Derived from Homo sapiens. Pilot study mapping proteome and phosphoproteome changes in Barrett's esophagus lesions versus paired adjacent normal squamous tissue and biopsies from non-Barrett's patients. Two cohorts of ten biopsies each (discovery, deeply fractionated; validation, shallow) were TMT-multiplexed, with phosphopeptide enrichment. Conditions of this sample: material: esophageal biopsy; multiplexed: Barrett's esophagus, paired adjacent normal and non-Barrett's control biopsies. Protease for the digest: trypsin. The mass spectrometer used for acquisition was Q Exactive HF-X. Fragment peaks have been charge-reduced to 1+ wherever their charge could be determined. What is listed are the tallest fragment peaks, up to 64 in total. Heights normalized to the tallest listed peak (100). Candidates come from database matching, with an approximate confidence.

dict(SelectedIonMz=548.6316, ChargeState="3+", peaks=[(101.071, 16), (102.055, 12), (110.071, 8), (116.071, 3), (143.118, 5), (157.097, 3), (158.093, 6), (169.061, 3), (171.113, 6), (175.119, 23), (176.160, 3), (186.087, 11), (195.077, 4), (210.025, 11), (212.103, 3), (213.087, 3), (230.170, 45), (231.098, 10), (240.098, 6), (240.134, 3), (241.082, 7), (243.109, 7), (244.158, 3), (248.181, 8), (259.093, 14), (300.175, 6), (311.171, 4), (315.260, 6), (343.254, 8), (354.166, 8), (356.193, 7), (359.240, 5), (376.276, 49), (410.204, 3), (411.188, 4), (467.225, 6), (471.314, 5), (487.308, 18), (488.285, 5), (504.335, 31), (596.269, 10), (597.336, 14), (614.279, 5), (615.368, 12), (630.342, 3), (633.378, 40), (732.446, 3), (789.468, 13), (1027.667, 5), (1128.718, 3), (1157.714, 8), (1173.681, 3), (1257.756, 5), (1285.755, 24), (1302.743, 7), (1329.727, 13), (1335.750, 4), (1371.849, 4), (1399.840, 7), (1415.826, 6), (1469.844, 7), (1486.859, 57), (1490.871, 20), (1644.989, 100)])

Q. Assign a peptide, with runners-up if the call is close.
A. EELGQGLQGVEQK[+229.1629] 99%

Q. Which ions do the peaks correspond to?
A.
- 376.276: y1
- 504.335: y2
- 633.378: y3
- 732.446: y4
- 789.468: y5
- 259.093: b2
- 614.279: b6
- 487.308: y2-NH3
- 244.158: y2-NH3^2
- 615.368: y3-H2O
- 241.082: b2-H2O
- 354.166: b3-H2O
- 411.188: b4-H2O
- 596.269: b6-H2O
- 102.055: a1
- 231.098: a2
- 243.109: internal GQG
- 356.193: internal LGQG
- 101.071: immonium Q
- 230.170: cleaved tag

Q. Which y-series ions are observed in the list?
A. y1, y2, y3, y4 and y5.

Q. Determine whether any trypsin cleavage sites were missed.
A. No missed cleavages.

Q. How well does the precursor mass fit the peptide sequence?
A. The error is 0.0 ppm, given a calculated m/z of 548.6316.